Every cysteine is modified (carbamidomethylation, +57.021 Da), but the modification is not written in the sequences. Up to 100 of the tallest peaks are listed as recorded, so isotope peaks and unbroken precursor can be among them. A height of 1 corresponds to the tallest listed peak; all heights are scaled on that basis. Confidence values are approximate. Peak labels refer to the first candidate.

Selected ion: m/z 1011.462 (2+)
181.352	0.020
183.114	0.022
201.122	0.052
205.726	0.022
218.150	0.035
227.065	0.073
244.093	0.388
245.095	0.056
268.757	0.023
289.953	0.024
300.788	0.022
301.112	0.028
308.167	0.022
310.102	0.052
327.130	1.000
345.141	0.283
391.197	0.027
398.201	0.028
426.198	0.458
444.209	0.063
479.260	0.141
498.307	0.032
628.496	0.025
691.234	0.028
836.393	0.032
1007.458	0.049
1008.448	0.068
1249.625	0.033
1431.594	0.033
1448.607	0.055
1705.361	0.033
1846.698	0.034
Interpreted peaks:
* 218.15 = y2 +AK
* 479.26 = y4 +AW[Trp->Kynurenin]
* 836.39 = y7 +NNE
* 1007.46 = y9 +GN
* 244.09 = b2 +DQ
* 345.14 = b3 +T
* 444.21 = b4 +V
* 201.12 = y2-NH3
* 391.20 = y3-NH3
* 1448.61 = y13-NH3
* 227.07 = b2-NH3
* 327.13 = b3-H2O
* 426.20 = b4-H2O
* 245.10 = b2 13C
Assignment: DQTVIQNTDGNNNEAW[Trp->Kynurenin]AK - low, 40%

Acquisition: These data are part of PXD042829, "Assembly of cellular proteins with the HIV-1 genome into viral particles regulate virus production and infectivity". The sample under study is from Homo sapiens. The sample: strain: SupT1; material: Flag immunoprecipitate from cell lysate. Enzyme used for proteolysis: trypsin. Instrument = Q Exactive. Note that fragments of known charge are reported as if singly charged.